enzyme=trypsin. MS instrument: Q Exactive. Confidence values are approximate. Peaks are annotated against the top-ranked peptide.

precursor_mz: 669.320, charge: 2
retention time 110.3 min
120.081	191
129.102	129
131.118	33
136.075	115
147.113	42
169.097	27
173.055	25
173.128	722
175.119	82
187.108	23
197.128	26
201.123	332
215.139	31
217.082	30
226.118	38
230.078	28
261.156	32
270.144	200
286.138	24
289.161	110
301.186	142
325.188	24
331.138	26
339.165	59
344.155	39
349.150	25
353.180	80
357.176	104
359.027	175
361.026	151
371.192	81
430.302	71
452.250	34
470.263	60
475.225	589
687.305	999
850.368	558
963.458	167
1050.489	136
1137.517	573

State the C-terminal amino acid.
It is arginine (R).

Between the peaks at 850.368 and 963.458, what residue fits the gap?
Gap 113.090: leucine or isoleucine (L/I), residue mass 113.084.

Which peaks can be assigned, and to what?
* 136.075 = immonium Y
* 169.097 = int VS-H2O
* 173.055 = int DG
* 173.128 = a2
* 175.119 = y1
* 187.108 = int VS
* 201.123 = b2
* 270.144 = b3-H2O
* 289.161 = y3
* 344.155 = y7++
* 357.176 = b4-H2O
* 470.263 = b5-H2O
* 475.225 = y5
* 687.305 = y7
* 850.368 = y8
* 963.458 = y9
* 1050.489 = y10
* 1137.517 = y11

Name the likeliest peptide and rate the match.
TVSSLYPDGEGGR, 99%